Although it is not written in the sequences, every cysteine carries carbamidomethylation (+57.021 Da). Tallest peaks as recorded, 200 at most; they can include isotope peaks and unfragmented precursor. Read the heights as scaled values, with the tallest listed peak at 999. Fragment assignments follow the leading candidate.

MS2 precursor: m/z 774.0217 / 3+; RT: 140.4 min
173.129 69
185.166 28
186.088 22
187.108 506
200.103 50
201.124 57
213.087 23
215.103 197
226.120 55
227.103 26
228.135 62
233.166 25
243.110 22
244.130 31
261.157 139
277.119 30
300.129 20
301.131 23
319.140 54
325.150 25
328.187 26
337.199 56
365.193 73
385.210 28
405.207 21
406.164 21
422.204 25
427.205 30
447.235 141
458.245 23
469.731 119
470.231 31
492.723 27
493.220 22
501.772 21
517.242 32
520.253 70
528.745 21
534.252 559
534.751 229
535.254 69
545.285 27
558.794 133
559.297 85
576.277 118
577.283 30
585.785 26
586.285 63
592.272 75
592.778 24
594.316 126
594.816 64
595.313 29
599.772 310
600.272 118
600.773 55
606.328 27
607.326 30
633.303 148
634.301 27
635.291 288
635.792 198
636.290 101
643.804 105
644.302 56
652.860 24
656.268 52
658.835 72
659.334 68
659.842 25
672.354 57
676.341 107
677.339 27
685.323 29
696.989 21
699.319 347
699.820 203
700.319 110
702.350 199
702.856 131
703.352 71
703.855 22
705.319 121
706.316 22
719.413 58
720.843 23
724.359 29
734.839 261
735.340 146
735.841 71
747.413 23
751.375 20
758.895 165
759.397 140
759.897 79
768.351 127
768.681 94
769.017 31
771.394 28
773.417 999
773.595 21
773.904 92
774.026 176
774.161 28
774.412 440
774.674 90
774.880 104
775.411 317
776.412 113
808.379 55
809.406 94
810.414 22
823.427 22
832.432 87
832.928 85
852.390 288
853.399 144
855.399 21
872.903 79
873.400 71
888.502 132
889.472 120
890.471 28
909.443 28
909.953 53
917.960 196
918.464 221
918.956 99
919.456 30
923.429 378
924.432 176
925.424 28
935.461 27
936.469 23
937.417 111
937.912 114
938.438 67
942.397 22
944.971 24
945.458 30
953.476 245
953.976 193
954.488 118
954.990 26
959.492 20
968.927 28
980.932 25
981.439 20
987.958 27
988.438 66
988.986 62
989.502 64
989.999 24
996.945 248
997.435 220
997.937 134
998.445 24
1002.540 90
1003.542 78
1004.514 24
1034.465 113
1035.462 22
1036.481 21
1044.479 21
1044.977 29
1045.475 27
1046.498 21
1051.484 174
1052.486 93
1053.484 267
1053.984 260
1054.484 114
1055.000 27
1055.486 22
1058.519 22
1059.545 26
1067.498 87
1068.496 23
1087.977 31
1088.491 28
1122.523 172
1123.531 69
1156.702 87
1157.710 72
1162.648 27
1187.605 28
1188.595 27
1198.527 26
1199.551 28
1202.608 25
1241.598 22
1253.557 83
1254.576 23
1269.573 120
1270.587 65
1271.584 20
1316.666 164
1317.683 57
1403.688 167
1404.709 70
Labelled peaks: b9++ = 534.252 | a2 = 187.108 | y7 = 923.429 | b12++ = 699.319 | b10++ = 599.772 | b11++ = 635.291 | y6 = 852.390 | y17++ = 1053.484 | b13++ = 734.839 | y17++ isotope = 1053.984 | y16++ = 996.945 | b9++ isotope = 534.751 | b12++ isotope = 699.820 | b11++ isotope = 635.792 | b2 = 215.103 | y7 isotope = 924.432 | p+++ = 774.026 | y8 = 1051.484 | y9 = 1122.523 | b13++ isotope = 735.340 | y6 isotope = 853.399 | y3 = 447.235 | y2 = 261.157 | p-NH3+++ = 768.351 | y5 = 705.319 | b11 = 1269.573 | b8++ = 469.731 | y4 = 576.277 | b10++ isotope = 600.272 | b16++ isotope = 937.912 | y17++ 2nd isotope = 1054.484 | y8-NH3 = 1034.465 | b16++ = 937.417 | b12++ 2nd isotope = 700.319 | b11++ 2nd isotope = 636.290 | p-NH3+++ isotope = 768.681 | b7 = 809.406 | y8 isotope = 1052.486 | b9 = 1067.498 | y10 = 1253.557 | b15++ = 872.903 | b15++ isotope = 873.400 | b13++ 2nd isotope = 735.841 | b9++ 2nd isotope = 535.254 | y9 isotope = 1123.531 | y16-NH3++ = 988.438 | b11 isotope = 1270.587 | b6 = 672.354 | b10++ 2nd isotope = 600.773 | b14++ = 808.379 | int AQ = 200.103 | y8-H2O++ = 517.242 | p-NH3+++ 2nd isotope = 769.017 | y2-NH3 = 244.130 | b8++ isotope = 470.231 | int FE = 277.119 | y4 isotope = 577.283 | y17-H2O++ isotope = 1044.977 | b4 = 385.210 | y17-H2O++ 2nd isotope = 1045.475 | b10 = 1198.527 | b3 = 328.187 | b9 isotope = 1068.496 | int WN = 301.131 | b7 isotope = 810.414 | y8-NH3 isotope = 1035.462 | y5 isotope = 706.316 | int FEE = 406.164 | y17-H2O++ = 1044.479 | b7++ = 405.207 | b11 2nd isotope = 1271.584
Possible peptides:
* DVLGMRHEEMAQAFEEWNK (prob. 99%)
Modified residues: none
Molecular formula: C100H150N28O32S2
Monoisotopic mass: 2319.0412 Da
Precursor error: +0.9 ppm
Intensity explained: 49%
Backbone bonds with an ion: 15 of 18
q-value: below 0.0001
From protein: 6-phosphogluconate dehydrogenase, decarboxylating (Pgd, Q9DCD0)
Position in protein: 207-225
Precursor neutral mass: 2319.043 Da

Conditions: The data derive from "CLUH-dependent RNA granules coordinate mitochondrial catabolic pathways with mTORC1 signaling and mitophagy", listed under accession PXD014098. Material from Mus musculus was analysed. Recorded for this sample: material: primary hepatocytes; genotype: liver-specific Cluh knockout. Proteolytic enzyme: trypsin. Instrument and fragmentation method: Q Exactive, HCD.